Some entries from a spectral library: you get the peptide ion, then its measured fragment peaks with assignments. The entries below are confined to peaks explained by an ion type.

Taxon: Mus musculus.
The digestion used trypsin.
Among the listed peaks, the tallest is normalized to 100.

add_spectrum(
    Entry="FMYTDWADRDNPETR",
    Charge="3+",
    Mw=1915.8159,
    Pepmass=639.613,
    mz_values=[819.860,251.122,120.081,136.076,630.291,276.166,738.328,885.379,279.117,444.221,687.805,175.119,616.305,811.349,502.261,810.857,159.092,102.055,104.053,380.144,265.117,537.254,1056.476,729.322,259.139,237.123],
    intensity_values=[100,75,63,51,49,33,33,22,20,19,19,18,17,11,9,8,8,7,7,6,5,5,5,4,4,4],
    assignment=["y13 2+","a2","immonium F","immonium Y","y10 2+","y2","y12 2+","y14 2+","b2","y7 2+","y11 2+","y1","y5","y13-NH3 2+","y4","y13-H2O 2+","immonium W","immonium E","immonium M","internal YTD","internal YT","y9 2+","y9-NH3","y12-H2O 2+","y2-NH3","internal YT-CO"]
)
Match confidence: 0.99